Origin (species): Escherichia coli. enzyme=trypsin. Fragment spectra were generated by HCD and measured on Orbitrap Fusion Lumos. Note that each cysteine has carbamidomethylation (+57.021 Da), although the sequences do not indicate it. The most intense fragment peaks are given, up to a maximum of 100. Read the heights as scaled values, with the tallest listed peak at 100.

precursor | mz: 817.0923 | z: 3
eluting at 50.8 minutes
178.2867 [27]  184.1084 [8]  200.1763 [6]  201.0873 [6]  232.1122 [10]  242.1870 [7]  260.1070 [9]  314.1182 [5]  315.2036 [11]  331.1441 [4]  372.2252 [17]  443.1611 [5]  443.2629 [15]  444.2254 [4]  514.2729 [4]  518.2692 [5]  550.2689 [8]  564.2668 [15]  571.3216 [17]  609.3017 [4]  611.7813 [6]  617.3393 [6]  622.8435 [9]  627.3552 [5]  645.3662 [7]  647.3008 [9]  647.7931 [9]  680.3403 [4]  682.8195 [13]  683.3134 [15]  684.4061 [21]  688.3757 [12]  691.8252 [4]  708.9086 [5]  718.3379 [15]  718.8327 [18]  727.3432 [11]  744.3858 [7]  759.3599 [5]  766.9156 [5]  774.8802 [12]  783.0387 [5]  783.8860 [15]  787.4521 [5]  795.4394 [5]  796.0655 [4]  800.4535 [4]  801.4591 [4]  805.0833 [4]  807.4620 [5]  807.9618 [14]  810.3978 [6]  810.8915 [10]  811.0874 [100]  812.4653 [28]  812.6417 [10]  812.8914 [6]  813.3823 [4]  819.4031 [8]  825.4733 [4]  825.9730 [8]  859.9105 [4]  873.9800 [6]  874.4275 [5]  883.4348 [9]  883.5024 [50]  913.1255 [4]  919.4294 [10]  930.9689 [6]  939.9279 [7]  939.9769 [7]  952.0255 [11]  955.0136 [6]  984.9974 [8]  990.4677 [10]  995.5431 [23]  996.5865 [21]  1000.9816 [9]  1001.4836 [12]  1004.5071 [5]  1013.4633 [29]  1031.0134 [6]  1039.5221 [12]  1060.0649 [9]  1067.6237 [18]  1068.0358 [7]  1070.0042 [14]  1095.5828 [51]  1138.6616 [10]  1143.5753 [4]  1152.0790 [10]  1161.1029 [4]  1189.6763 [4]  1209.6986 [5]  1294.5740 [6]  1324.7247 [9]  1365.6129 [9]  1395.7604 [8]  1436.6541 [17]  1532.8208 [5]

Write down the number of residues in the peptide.
25 residues.

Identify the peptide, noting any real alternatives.
  QMAESGVTLHADAAALAQLQAGPAK: almost certain, 99%

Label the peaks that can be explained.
{"y(3)": 315.2036, "y(4)": 372.2252, "y(5)": 443.2629, "y(6)": 571.3216, "y(7)": 684.4061, "y(8)": 812.4653, "y(9)": 883.5024, "y(10)": 996.5865, "y(11)": 1067.6237, "y(12)": 1138.6616, "y(13)": 1209.6986, "y(14)": 1324.7247, "y(15)": 1395.7604, "y(16)": 1532.8208, "y(16)^2": 766.9156, "y(18)^2": 873.9800, "y(20)^2": 952.0255, "y(21)^2": 995.5431, "y(22)^2": 1060.0649, "y(23)^2": 1095.5828, "y(24)^2": 1161.1029, "b(2)": 260.1070, "b(3)": 331.1441, "b(14)^2": 691.8252, "b(15)^2": 727.3432, "b(16)^2": 783.8860, "b(17)^2": 819.4031, "b(18)^2": 883.4348, "b(19)^2": 939.9769, "b(21)^2": 1039.5221, "b(22)^2": 1068.0358, "b(24)^2": 1152.0790, "y(8)-NH3": 795.4394, "b(3)-NH3": 314.1182, "b(4)-NH3": 443.1611, "b(12)-H2O^2": 611.7813, "b(13)-NH3": 1294.5740, "b(13)-H2O^2": 647.3008, "b(13)-NH3^2": 647.7931, "b(14)-NH3": 1365.6129, "b(14)-H2O^2": 682.8195, "b(14)-NH3^2": 683.3134, "b(15)-NH3": 1436.6541, "b(15)-H2O^2": 718.3379, "b(15)-NH3^2": 718.8327, "b(16)-H2O^2": 774.8802, "b(17)-H2O^2": 810.3978, "b(17)-NH3^2": 810.8915, "b(18)-H2O^2": 874.4275, "b(19)-H2O^2": 930.9689, "b(21)-NH3^2": 1031.0134, "b(24)-NH3^2": 1143.5753, "a(2)": 232.1122, "precursor-H2O^3": 811.0874, "internal AE": 201.0873}

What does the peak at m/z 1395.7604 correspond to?
m/z 1395.7604 is y(15): the last 15 residues (ADAAALAQLQAGPAK), charge 1+.

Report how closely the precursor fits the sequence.
The theoretical value, m/z 817.0883, yields a relative error of +4.9 ppm.

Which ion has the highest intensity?
m/z 811.0874 is identified as precursor-H2O^3, representing the whole peptide after loss of water.

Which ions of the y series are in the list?
y3, y4, y5, y6, y7, y8, y9, y10, y11, y12, y13, y14, y15, y16, y18, y20, y21, y22, y23 and y24.